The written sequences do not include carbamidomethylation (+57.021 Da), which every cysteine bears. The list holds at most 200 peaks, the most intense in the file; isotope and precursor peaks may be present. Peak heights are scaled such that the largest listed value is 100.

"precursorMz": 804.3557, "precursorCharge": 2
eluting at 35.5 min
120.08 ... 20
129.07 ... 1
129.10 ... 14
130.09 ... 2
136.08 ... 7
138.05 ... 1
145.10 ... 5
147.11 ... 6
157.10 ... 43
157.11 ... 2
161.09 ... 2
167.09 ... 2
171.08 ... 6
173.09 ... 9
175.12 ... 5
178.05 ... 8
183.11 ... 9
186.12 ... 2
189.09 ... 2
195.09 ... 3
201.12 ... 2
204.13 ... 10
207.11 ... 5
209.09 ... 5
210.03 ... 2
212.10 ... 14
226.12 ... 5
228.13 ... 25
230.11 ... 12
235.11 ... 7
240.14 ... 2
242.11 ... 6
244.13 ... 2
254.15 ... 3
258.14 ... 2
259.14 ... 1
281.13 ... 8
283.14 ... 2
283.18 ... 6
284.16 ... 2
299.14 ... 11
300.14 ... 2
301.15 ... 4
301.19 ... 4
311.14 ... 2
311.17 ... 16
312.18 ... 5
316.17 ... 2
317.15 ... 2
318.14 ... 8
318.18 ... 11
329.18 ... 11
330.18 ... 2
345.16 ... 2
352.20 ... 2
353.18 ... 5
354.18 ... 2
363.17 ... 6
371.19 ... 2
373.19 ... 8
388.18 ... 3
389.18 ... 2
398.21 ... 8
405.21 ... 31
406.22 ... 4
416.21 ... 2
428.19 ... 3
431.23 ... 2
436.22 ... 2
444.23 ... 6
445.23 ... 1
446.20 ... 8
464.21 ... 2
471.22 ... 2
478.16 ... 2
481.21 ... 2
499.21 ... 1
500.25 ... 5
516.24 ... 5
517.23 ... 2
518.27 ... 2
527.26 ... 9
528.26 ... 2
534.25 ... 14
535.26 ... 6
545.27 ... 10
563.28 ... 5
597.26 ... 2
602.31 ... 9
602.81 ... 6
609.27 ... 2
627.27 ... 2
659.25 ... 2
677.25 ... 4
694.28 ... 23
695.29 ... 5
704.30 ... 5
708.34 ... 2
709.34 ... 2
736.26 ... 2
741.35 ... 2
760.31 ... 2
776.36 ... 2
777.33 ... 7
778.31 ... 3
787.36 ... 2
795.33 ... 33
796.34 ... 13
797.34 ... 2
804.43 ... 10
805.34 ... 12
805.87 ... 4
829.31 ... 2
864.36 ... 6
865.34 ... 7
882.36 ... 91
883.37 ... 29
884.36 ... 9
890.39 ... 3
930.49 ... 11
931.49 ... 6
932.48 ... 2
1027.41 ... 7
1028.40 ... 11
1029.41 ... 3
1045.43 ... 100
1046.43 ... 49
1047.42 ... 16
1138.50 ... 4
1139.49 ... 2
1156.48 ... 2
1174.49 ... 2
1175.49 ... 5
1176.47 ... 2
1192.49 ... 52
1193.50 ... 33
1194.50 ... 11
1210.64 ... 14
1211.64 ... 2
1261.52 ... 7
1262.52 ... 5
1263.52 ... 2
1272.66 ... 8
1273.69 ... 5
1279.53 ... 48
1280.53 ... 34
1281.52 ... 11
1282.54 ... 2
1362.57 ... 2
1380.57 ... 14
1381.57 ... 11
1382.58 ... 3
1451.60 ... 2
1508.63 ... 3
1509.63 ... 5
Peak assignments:
| m/z | ion |
|---|---|
| 147.11 | y1 +K |
| 204.13 | y2 +G |
| 318.18 | y3 +N |
| 405.21 | y4 +S |
| 534.25 | y5 +Q[Deamidated] |
| 694.28 | y6 +C |
| 795.33 | y7 +T |
| 882.36 | y8 +S |
| 1045.43 | y9 +Y |
| 1192.49 | y10 +F |
| 1279.53 | y11 +S |
| 1380.57 | y12 +T |
| 1451.60 | y13 +A |
| 1508.63 | y14 +G |
| 157.10 | b2 +VG |
| 228.13 | b3 +A |
| 329.18 | b4 +T |
| 416.21 | b5 +S |
| 563.28 | b6 +F |
| 130.09 | y1-NH3 |
| 186.12 | y2-H2O |
| 301.15 | y3-NH3 |
| 388.18 | y4-NH3 |
| 516.24 | y5-H2O |
| 517.23 | y5-NH3 |
| 677.25 | y6-NH3 |
| 778.31 | y7-NH3 |
| 864.36 | y8-H2O |
| 865.34 | y8-NH3 |
| 1027.41 | y9-H2O |
| 1028.40 | y9-NH3 |
| 1174.49 | y10-H2O |
| 1261.52 | y11-H2O |
| 1362.57 | y12-H2O |
| 311.17 | b4-H2O |
| 545.27 | b6-H2O |
| 708.34 | b7-H2O |
| 129.10 | a2 |
| 301.19 | a4 |
| 129.07 | internal-GA |
| 145.10 | internal-AT-CO |
| 161.09 | internal-TS-CO |
| 171.08 | internal-TS-H2O |
| 173.09 | internal-AT |
| 189.09 | internal-TS |
| 207.11 | internal-SF-CO |
| 212.10 | internal-GAT-H2O |
| 230.11 | internal-GAT |
| 235.11 | internal-SF |
| 283.14 | internal-FY-CO |
| 311.14 | internal-FY |
| 317.15 | internal-GATS |
| 478.16 | internal-STCQ[Deamidated] |
| 120.08 | imm F |
| 136.08 | imm Y |
| 312.18 | b4-H2O 13C |
| 330.18 | b4 13C |
| 406.22 | y4 13C |
| 695.29 | y6 13C |
| 709.34 | b7-H2O 13C |
| 796.34 | y7 13C |
| 797.34 | y7 13C2 |
| 883.37 | y8 13C |
| 1046.43 | y9 13C |
| 1047.42 | y9 13C2 |
| 1193.50 | y10 13C |
| 1194.50 | y10 13C2 |
| 1262.52 | y11-H2O 13C |
| 1263.52 | y11-H2O 13C2 |
| 1280.53 | y11 13C |
| 1381.57 | y12 13C |
| 1382.58 | y12 13C2 |
| 1509.63 | y14 13C |
Candidate sequences:
1) VGATSFYSTCQ[Deamidated]SNGK (prob. 0.99)
Molecular formula: C67H102N18O26S
Precursor mass error: +2.2 ppm
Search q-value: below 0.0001
Order not shown by the fragments: none

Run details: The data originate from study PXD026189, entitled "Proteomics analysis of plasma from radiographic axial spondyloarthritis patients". Sample from Homo sapiens. Sample conditions: material: depleted plasma; treatment: adalimumab; clinical group: axial spondyloarthritis, non-responder. enzyme=trypsin. Recorded on Q Exactive HF.